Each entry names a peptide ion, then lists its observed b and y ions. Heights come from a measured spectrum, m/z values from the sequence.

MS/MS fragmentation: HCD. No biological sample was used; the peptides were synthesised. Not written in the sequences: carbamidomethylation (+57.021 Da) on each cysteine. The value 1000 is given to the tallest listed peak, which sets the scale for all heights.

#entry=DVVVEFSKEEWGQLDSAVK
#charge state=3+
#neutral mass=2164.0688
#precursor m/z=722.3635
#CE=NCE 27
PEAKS
147.1128 <90> "y1"
215.1026 <820> "b2"
246.1812 <60> "y2"
314.1711 <650> "b3"
317.2183 <30> "y3"
404.2504 <140> "y4"
413.2395 <150> "b4"
502.2640 <30> "y9++"
519.2773 <140> "y5"
542.2820 <60> "b5"
632.3614 <210> "y6"
689.3505 <30> "b6"
695.3541 <110> "y12++"
703.3353 <20> "b12++"
738.8701 <190> "y13++"
760.4199 <110> "y7"
776.3825 <20> "b7"
812.4043 <490> "y14++"
817.4414 <410> "y8"
876.9256 <870> "y15++"
904.4775 <10> "b8"
926.4598 <1000> "y16++"
975.9940 <550> "y17++"
1003.5208 <180> "y9"
1033.5200 <40> "b9"
1132.5634 <80> "y10"
1162.5626 <120> "b10"
1261.6060 <110> "y11"
1389.7009 <20> "y12"
1476.7329 <20> "y13"
//

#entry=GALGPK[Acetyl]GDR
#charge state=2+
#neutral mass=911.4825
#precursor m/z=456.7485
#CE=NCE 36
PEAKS
129.0659 <60> "b2"
175.1190 <310> "y1"
242.1499 <100> "b3"
259.1401 <20> "y4++"
290.1459 <20> "y2"
299.1714 <30> "b4"
307.6665 <670> "y5++"
336.1772 <300> "y6++"
347.1674 <330> "y3"
392.7192 <20> "y7++"
517.2729 <330> "y4"
614.3256 <550> "y5"
671.3471 <1000> "y6"
784.4312 <120> "y7"
//

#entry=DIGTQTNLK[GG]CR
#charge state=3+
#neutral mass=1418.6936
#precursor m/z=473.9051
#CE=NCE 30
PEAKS
175.1190 <160> "y1"
229.1183 <380> "b2"
286.1397 <30> "b3"
335.1496 <660> "y2"
345.6894 <40> "y4++"
387.1874 <20> "b4"
402.7109 <30> "y5++"
453.2347 <40> "y6++"
517.2640 <150> "y7++"
567.7878 <120> "y8++"
577.2875 <920> "y3"
596.2986 <300> "y9++"
652.8406 <10> "y10++"
690.3716 <490> "y4"
730.3366 <10> "b7"
804.4145 <690> "y5"
905.4622 <1000> "y6"
1033.5208 <160> "y7"
//

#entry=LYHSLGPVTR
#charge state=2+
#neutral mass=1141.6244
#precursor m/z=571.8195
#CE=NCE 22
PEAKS
175.1190 <20> "y1"
277.1547 <30> "b2"
414.2136 <240> "b3"
433.7458 <1000> "y8++"
434.2398 <240> "b8++"
472.2878 <60> "y4"
501.2456 <80> "b4"
515.2775 <120> "y9++"
529.3093 <240> "y5"
614.3297 <120> "b5"
642.3933 <100> "y6"
671.3511 <40> "b6"
729.4254 <290> "y7"
866.4843 <90> "y8"
968.5200 <10> "b9"
//

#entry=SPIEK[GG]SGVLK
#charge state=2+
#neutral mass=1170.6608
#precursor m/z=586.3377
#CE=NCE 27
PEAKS
147.1128 <240> "y1"
185.0921 <320> "b2"
260.1969 <200> "y2"
298.1761 <210> "b3"
359.2653 <30> "y3"
416.2867 <110> "y4"
427.2187 <160> "b4"
437.7533 <30> "y7++"
456.7429 <10> "b8++"
494.2953 <340> "y8++"
503.3188 <290> "y5"
513.2849 <10> "b9++"
542.8217 <1000> "y9++"
669.3566 <150> "b5"
745.4567 <500> "y6"
756.3887 <50> "b6"
813.4101 <30> "b7"
874.4993 <940> "y7"
912.4785 <200> "b8"
987.5833 <580> "y8"
1025.5626 <240> "b9"
1084.6361 <20> "y9"
//

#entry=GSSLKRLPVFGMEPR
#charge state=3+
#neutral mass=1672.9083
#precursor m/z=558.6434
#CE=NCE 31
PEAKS
145.0608 <70> "b2"
175.1190 <100> "y1"
232.0928 <30> "b3"
266.6310 <10> "y4++"
272.1717 <1000> "y2"
315.1901 <50> "b6++"
368.6760 <60> "y6++"
371.7321 <50> "b7++"
401.2143 <50> "y3"
420.2585 <50> "b8++"
466.7366 <50> "y8++"
469.7927 <180> "b9++"
532.2548 <100> "y4"
543.3269 <110> "b10++"
571.8376 <50> "b11++"
589.2762 <490> "y5"
601.3292 <140> "y10++"
629.3729 <50> "b6"
637.3579 <60> "b12++"
665.3766 <350> "y11++"
701.8792 <250> "b13++"
721.9186 <190> "y12++"
736.3447 <550> "y6"
742.4570 <70> "b7"
765.4347 <230> "y13++"
835.4131 <60> "y7"
932.4658 <60> "y8"
938.5782 <50> "b9"
//

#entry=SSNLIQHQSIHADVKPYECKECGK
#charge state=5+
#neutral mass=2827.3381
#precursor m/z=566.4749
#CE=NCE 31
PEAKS
147.1128 <375> "y1"
175.0713 <589> "b2"
204.1343 <179> "y2"
261.1159 <143> "y6+++"
289.1143 <214> "b3"
364.1649 <286> "y3"
391.1702 <303> "y6++"
402.1983 <143> "b4"
466.5566 <107> "y11+++"
493.2075 <196> "y4"
537.2231 <89> "y8++"
574.2642 <250> "y14+++"
585.7495 <1000> "y9++"
621.3025 <286> "y5"
640.9696 <107> "y16+++"
649.7970 <161> "y10++"
683.6558 <179> "y17+++"
699.3312 <447> "y11++"
716.3524 <125> "b13++"
729.3421 <786> "y18+++"
756.8447 <250> "y12++"
772.0283 <214> "y19+++"
781.3331 <322> "y6"
792.3633 <643> "y13++"
809.7230 <411> "y20+++"
860.8927 <286> "y14++"
910.3757 <179> "y7"
917.4348 <89> "y15++"
960.9507 <143> "y16++"
1024.9801 <125> "y17++"
1073.4391 <125> "y8"
1170.4918 <732> "y9"
//

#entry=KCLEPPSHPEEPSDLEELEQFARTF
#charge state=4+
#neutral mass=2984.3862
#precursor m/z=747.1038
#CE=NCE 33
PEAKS
166.0863 <200> "y1"
267.1339 <240> "y2"
289.1329 <90> "b2"
321.1739 <20> "y5++"
385.2032 <50> "y6++"
402.2169 <50> "b3"
423.2350 <320> "y3"
449.7245 <20> "y7++"
475.2317 <20> "b8++"
494.2722 <530> "y4"
523.7581 <20> "b9++"
531.2595 <270> "b4"
535.2401 <10> "b14+++"
588.2793 <60> "b10++"
615.9490 <20> "b16+++"
628.3123 <20> "b5"
641.3406 <600> "y5"
652.8006 <330> "b11++"
701.3270 <30> "b12++"
725.3651 <10> "b6"
744.8430 <90> "b13++"
769.3992 <590> "y6"
802.3565 <1000> "b14++"
812.3971 <40> "b7"
858.8985 <510> "b15++"
898.4418 <520> "y7"
907.0938 <50> "b23+++"
923.4198 <430> "b16++"
940.7764 <20> "b24+++"
949.4560 <160> "b8"
987.9411 <490> "b17++"
1011.5258 <140> "y8"
1044.4832 <60> "b18++"
1140.5684 <60> "y9"
1269.6110 <20> "y10"
1304.5940 <40> "b11"
//

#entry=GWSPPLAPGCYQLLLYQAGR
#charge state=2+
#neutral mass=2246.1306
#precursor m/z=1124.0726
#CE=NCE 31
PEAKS
175.1190 <40> "y1"
232.1404 <30> "y2"
244.1080 <50> "b2"
303.1775 <50> "y3"
331.1401 <40> "b3"
428.1928 <20> "b4"
431.2361 <70> "y4"
594.2994 <130> "y5"
638.3297 <40> "b6"
707.3835 <110> "y6"
709.3668 <300> "b7"
769.8928 <130> "y13++"
805.4114 <70> "y14++"
806.4196 <30> "b8"
820.4676 <90> "y7"
910.4798 <70> "y16++"
933.5516 <40> "y8"
959.0062 <970> "y17++"
1061.6102 <50> "y9"
1224.6736 <40> "y10"
1384.7042 <30> "y11"
1427.6776 <20> "b13"
1441.7256 <50> "y12"
1538.7784 <1000> "y13"
1540.7617 <240> "b14"
1609.8156 <150> "y14"
1722.8995 <30> "y15"
1819.9524 <90> "y16"
1917.0051 <30> "y17"
//

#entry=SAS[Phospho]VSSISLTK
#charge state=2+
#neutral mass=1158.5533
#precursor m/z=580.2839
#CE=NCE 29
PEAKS
147.1128 <90> "y1"
159.0764 <210> "b2"
248.1605 <120> "y2"
326.0748 <80> "b3"
361.2445 <50> "y3"
448.2766 <190> "y4"
561.3607 <90> "y5"
648.3926 <230> "y6"
735.4247 <1000> "y7"
834.4931 <150> "y8"
1001.4915 <190> "y9"
//

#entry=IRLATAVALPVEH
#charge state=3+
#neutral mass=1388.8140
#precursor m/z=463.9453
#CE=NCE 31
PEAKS
156.0768 <400> "y1"
241.1239 <300> "y4++"
270.1924 <10> "b2"
285.1194 <320> "y2"
297.6659 <40> "y5++"
313.7029 <40> "b6++"
363.2371 <50> "b7++"
384.1878 <100> "y3"
398.7556 <20> "b8++"
454.3136 <30> "b4"
481.2405 <1000> "y4"
555.3613 <80> "b5"
594.3246 <140> "y5"
626.3984 <750> "b6"
665.3617 <170> "y6"
725.4669 <370> "b7"
764.4301 <20> "y7"
796.5040 <550> "b8"
909.5880 <30> "b9"
//

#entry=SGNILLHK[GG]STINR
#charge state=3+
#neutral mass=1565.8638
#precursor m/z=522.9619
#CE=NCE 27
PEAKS
145.0608 <130> "b2"
175.1190 <20> "y1"
259.1037 <260> "b3"
289.1619 <30> "y2"
372.1878 <90> "b4"
402.2459 <50> "y3"
416.7354 <40> "y6++"
485.2718 <360> "b5"
503.2936 <70> "y4"
532.7960 <20> "b9++"
541.8069 <400> "y8++"
590.3256 <140> "y5"
598.3559 <1000> "b6"
654.8909 <490> "y10++"
711.9124 <370> "y11++"
735.4148 <20> "b7"
740.4232 <210> "y12++"
832.4636 <100> "y6"
969.5225 <50> "y7"
1082.6066 <10> "y8"
//

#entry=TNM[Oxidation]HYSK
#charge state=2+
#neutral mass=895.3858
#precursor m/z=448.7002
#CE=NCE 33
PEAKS
147.1128 <970> "y1"
216.0979 <800> "b2"
234.1448 <940> "y2"
267.6372 <50> "y4++"
341.1549 <150> "y5++"
363.1333 <250> "b3"
397.2082 <1000> "y3"
398.1763 <320> "y6++"
500.1922 <360> "b4"
534.2671 <820> "y4"
663.2555 <190> "b5"
681.3025 <570> "y5"
750.2875 <100> "b6"
795.3454 <220> "y6"
//